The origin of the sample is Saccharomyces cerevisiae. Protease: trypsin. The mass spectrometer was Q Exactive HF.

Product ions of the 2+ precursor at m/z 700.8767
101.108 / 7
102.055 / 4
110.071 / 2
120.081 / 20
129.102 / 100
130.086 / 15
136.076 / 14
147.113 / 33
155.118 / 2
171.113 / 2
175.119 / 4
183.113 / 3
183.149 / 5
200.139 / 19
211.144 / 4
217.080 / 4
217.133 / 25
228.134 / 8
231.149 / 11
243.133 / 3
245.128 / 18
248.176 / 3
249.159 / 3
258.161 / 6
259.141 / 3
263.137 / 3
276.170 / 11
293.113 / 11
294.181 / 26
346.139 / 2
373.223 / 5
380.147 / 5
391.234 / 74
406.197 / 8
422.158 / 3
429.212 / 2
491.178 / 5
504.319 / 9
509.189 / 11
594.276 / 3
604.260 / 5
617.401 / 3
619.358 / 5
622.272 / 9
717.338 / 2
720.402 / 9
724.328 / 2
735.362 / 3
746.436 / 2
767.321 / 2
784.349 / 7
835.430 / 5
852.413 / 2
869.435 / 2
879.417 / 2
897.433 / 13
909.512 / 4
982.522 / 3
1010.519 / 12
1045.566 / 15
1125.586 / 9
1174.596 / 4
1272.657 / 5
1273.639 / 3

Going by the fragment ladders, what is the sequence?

From precursor m/z 700.8767 and charge 2+, the neutral mass comes to 1399.739 Da.

In the y series, reading runs from the C-terminus and begins at water plus a proton (19.018):
y1 147.113: +128.095 = K
y2 294.181: +147.068 = F
y3 391.234: +97.053 = P
y4 504.319: +113.085 = L/I
y5 617.401: +113.082 = L/I
y7 909.512: +292.111 = a gap (could be E + Y, in either order)
y9 1125.586: +216.074 = a gap (could be C + L/I, or D + T, or E + S, in either order)
y10 1272.657: +147.071 = F
Last y -> MH+ (whole peptide): 128.09 = K

b ladder from the N-terminus, baseline proton = 1.007:
b2 276.170: +275.163 = a gap (could be F + K, in either order)
b(n) 784.349: +508.179 = residues not identified by this step
b(n) 897.433: +113.084 = L/I
b(n) 1010.519: +113.086 = L/I
Going from the last b ion to the whole peptide (MH+ minus water): 372.22 = residues not identified by this step

Partial sequence: KF<216.074><292.111>LLPFK. Mass does not tell L from I, so L stands for either.

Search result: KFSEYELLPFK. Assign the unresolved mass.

216.074 = SE (calculated 216.075)
292.111 = YE (calculated 292.106)
The whole peptide comes to 1399.739 Da, against 1399.739 measured.

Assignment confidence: 99%
What each peak is: 101.108 -> a1, 102.055 -> imm(E), 120.081 -> imm(F), 129.102 -> y1-H2O, 130.086 -> y1-NH3, 136.076 -> imm(Y), 147.113 -> y1, 183.149 -> int LP-CO, 211.144 -> int LP, 217.080 -> int SE, 217.133 -> int PF-CO, 243.133 -> int EL, 245.128 -> int PF, 248.176 -> a2, 258.161 -> b2-H2O, 259.141 -> b2-NH3, 276.170 -> b2, 293.113 -> int EY, 294.181 -> y2, 373.223 -> y3-H2O, 380.147 -> int SEY, 391.234 -> y3, 406.197 -> int YEL, 422.158 -> int EYE, 504.319 -> y4, 509.189 -> int SEYE, 617.401 -> y5, 767.321 -> b6-NH3, 784.349 -> b6, 869.435 -> a7, 879.417 -> b7-H2O, 897.433 -> b7, 909.512 -> y7, 982.522 -> a8, 1010.519 -> b8, 1125.586 -> y9, 1272.657 -> y10